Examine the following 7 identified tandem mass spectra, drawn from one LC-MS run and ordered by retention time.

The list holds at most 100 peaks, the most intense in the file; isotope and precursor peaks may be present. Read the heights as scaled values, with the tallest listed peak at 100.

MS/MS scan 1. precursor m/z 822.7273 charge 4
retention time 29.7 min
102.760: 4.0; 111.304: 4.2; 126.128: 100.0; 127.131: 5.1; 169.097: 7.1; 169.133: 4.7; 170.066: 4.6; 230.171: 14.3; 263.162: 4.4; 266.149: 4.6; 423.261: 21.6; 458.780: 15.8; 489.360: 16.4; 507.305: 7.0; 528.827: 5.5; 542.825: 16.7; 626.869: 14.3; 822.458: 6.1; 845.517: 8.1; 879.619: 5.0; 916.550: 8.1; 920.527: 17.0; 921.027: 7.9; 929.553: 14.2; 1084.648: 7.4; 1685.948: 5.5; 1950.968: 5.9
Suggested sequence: [TMT6plex]-K[TMT6plex]EEAPAPAPVPETPK[TMT6plex]EPEVDLK[TMT6plex], 0.90
Labelled peaks:
- reporter ion, 126.128
- b3²⁺, 423.261
- y12²⁺, 920.527
- b6²⁺, 542.825
- y2, 489.360
- b4²⁺, 458.780
- cleaved tag, 230.171
- b8²⁺, 626.869
- y6, 929.553
- b3, 845.517
- b4, 916.550
- y12²⁺+i, 921.027
- b6, 1084.648
- internal-AP, 169.097
- b5²⁺, 507.305
- reporter ion, 127.131
- internal-PAP, 266.149

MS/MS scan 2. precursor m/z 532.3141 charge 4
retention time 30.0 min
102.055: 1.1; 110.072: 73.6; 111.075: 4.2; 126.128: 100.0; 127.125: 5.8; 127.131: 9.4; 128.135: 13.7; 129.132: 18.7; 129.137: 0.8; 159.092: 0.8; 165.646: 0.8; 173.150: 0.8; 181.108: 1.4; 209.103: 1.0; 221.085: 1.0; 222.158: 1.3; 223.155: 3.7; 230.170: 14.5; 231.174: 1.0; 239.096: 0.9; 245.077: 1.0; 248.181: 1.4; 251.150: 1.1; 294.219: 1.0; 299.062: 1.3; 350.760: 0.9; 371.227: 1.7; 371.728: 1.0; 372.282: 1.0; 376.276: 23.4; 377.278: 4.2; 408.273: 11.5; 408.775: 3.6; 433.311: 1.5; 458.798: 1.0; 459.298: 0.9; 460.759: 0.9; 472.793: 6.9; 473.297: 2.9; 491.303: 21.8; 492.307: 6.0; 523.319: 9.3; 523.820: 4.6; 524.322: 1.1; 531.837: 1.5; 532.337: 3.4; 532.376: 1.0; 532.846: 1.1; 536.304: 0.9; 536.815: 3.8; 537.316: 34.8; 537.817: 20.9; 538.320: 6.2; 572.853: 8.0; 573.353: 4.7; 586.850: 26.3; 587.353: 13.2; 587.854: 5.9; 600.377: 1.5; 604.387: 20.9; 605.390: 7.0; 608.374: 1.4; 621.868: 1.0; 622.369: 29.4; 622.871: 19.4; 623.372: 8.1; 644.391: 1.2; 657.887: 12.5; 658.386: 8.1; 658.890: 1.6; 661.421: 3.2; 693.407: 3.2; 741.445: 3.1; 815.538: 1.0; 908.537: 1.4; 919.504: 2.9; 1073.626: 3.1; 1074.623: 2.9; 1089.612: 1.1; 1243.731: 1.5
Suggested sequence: [TMT6plex]-K[TMT6plex]LDEEVAAAHLDK[TMT6plex], 0.99
Labelled peaks:
- reporter ion, 126.128
- immonium H, 110.072
- b5²⁺, 537.316
- b7²⁺, 622.369
- b6²⁺, 586.850
- y1, 376.276
- y2, 491.303
- b5²⁺+i, 537.817
- y3, 604.387
- b7²⁺+i, 622.871
- reporter ion, 129.132
- cleaved tag, 230.170
- reporter ion, 128.135
- b6²⁺+i, 587.353
- b8²⁺, 657.887
- b3²⁺, 408.273
- reporter ion, 127.131
- b8²⁺+i, 658.386
- b7²⁺+2i, 623.372
- y3+i, 605.390
- b4²⁺, 472.793
- b5²⁺+2i, 538.320
- y2+i, 492.307
- b6²⁺+2i, 587.854
- reporter ion, 127.125
- immonium H+i, 111.075
- y1+i, 377.278
- internal-HL-CO, 223.155
- b3²⁺+i, 408.775
- b9²⁺, 693.407
- b5, 1073.626
- y4, 741.445
- b4²⁺+i, 473.297
- b5+i, 1074.623
- y4²⁺, 371.227
- b8²⁺+2i, 658.890
- b7, 1243.731
- internal-AH-CO, 181.108
- immonium E, 102.055
- internal-HL, 251.150
- internal-DE, 245.077
- b1²⁺, 294.219
- b3, 815.538
- y4²⁺+i, 371.728
- cleaved tag+i, 231.174
- internal-AH, 209.103
- b2²⁺, 350.760
- reporter ion, 129.137

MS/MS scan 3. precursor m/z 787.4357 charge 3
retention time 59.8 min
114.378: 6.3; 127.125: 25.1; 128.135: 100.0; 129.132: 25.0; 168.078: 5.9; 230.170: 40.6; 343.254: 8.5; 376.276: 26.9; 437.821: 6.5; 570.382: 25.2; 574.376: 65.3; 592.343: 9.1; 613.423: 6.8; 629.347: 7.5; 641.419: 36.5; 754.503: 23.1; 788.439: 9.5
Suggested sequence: [TMT6plex]-ILNALQGNEISTSTDPTK[TMT6plex], 0.90
Labelled peaks:
- reporter ion, 128.135
- y3, 574.376
- cleaved tag, 230.170
- b4, 641.419
- y1, 376.276
- b3, 570.382
- reporter ion, 127.125
- reporter ion, 129.132
- b5, 754.503
- b1, 343.254
- a4, 613.423

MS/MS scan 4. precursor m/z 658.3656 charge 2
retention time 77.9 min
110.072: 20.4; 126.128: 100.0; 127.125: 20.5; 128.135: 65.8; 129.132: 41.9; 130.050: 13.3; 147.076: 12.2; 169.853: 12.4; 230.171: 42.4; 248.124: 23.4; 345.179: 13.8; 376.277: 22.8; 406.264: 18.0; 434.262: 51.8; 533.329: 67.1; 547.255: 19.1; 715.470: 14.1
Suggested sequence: [TMT6plex]-GFVPLPMPTQ, 0.99
Labelled peaks:
- reporter ion, 126.128
- b3, 533.329
- reporter ion, 128.135
- b2, 434.262
- cleaved tag, 230.171
- reporter ion, 129.132
- y2, 248.124
- reporter ion, 127.125
- a2, 406.264
- y3, 345.179
- y1, 147.076

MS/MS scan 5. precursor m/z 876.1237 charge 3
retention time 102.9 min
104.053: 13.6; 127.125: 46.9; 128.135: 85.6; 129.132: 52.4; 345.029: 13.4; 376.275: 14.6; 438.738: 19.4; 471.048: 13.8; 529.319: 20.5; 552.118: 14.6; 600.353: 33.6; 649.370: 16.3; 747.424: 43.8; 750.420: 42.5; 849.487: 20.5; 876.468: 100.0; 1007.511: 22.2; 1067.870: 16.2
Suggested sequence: [TMT6plex]-ALDAFEMDSEVGAIVVTGSEK[TMT6plex], 0.90
Labelled peaks:
- reporter ion, 128.135
- reporter ion, 129.132
- reporter ion, 127.125
- b5, 747.424
- y5, 750.420
- b4, 600.353
- b7, 1007.511
- b3, 529.319
- y6, 849.487
- y4, 649.370
- y1, 376.275
- immonium M, 104.053

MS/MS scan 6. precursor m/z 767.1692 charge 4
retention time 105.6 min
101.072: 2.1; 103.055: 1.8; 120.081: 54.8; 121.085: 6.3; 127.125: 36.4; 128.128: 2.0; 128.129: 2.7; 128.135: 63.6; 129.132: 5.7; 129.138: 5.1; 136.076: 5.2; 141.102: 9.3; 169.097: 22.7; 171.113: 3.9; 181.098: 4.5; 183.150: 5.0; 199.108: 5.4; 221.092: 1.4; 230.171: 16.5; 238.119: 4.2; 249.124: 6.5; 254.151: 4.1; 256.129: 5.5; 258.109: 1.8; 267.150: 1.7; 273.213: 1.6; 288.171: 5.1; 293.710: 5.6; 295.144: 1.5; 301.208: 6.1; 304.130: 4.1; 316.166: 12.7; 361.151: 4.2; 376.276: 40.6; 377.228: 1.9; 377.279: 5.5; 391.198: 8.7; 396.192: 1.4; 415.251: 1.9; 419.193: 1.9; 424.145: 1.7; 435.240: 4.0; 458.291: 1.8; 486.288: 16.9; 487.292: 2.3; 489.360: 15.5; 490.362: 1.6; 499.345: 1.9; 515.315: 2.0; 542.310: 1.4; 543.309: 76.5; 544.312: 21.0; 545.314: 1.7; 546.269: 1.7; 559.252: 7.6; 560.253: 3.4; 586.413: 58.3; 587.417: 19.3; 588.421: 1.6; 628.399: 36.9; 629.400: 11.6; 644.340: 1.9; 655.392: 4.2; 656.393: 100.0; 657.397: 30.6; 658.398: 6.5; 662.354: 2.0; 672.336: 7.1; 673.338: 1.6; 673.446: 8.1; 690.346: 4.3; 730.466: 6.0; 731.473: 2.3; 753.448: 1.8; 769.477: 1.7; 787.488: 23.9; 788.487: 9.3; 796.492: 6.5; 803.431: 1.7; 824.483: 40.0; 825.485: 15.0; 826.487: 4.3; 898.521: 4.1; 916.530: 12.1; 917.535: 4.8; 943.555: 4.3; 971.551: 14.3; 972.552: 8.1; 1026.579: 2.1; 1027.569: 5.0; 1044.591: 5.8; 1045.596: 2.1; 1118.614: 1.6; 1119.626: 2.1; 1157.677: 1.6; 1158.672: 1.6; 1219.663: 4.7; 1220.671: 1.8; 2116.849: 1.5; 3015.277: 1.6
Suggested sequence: [TMT6plex]-AGGAGIPAFFTPTGYGTLIQEGGSPIK[TMT6plex], 0.99
Labelled peaks:
- b6, 656.393
- b5, 543.309
- reporter ion, 128.135
- y3, 586.413
- immonium F, 120.081
- y1, 376.276
- b8, 824.483
- a6, 628.399
- reporter ion, 127.125
- b6+i, 657.397
- y6, 787.488
- internal-PA, 169.097
- b5+i, 544.312
- y3+i, 587.417
- b4, 486.288
- cleaved tag, 230.171
- y2, 489.360
- b8+i, 825.485
- b9, 971.551
- internal-PAF, 316.166
- y7, 916.530
- a6+i, 629.400
- y6+i, 788.487
- internal-PA-CO, 141.102
- b9+i, 972.552
- y4, 673.446
- b6+2i, 658.398
- a8, 796.492
- internal-FT, 249.124
- immonium F+i, 121.085
- b1, 301.208
- y5, 730.466
- y8, 1044.591
- reporter ion, 129.132
- y3²⁺, 293.710
- y1+i, 377.279
- internal-PTG, 256.129
- internal-TP, 199.108
- immonium Y, 136.076
- reporter ion, 129.138
- y8-NH3, 1027.569
- y7+i, 917.535
- b11, 1219.663
- internal-TP-H2O, 181.098
- b8+2i, 826.487
- a9, 943.555
- internal-PTG-H2O, 238.119
- y7-H2O, 898.521
- internal-GI, 171.113
- reporter ion, 128.129
- b4+i, 487.292
- y5+i, 731.473
- y8-H2O, 1026.579
- immonium Q, 101.072
- b10+i, 1119.626
- y8+i, 1045.596
- reporter ion, 128.128
- a5, 515.315
- b3, 415.251
- internal-PTGY, 419.193
- b11+i, 1220.671
- b7, 753.448
- internal-QE, 258.109
- a4, 458.291
- b5+2i, 545.314
- internal-FF-CO, 267.150
- y6-H2O, 769.477
- y3+2i, 588.421
- a1, 273.213
- y9+i, 1158.672
- y2+i, 490.362
- b10, 1118.614
- y9, 1157.677
- internal-FF, 295.144
- internal-FFT, 396.192
- internal-GY, 221.092

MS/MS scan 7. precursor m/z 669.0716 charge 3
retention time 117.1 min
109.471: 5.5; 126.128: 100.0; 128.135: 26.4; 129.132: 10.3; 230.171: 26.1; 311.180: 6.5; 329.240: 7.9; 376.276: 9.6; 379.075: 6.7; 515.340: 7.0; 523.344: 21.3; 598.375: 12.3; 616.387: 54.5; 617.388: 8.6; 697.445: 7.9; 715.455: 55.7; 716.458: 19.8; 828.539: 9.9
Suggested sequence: [TMT6plex]-VVSTVLQLGNIEFK[TMT6plex], 0.99
Labelled peaks:
- reporter ion, 126.128
- b5, 715.455
- b4, 616.387
- reporter ion, 128.135
- cleaved tag, 230.171
- y2, 523.344
- b5+i, 716.458
- b4-H2O, 598.375
- reporter ion, 129.132
- b6, 828.539
- y1, 376.276
- b4+i, 617.388
- b1, 329.240
- b5-H2O, 697.445
- b3, 515.340

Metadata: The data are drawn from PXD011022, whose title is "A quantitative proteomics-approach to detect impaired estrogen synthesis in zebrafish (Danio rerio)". The sample derives from Danio rerio. Zebrafish were exposed for 21 days to the aromatase inhibitor fadrozole at 0, 0.1, 1 and 10 µg/L in a fish short-term reproduction assay to link aromatase inhibition with reproductive effects. Liver and gonad proteomes of each sex were quantified by TMT-6plex, with the dose groups and replicates pooled into one multiplexed run per tissue. The sample: material: liver; time: 21 days exposure. Cleaved with trypsin. Spectrometer: Q Exactive.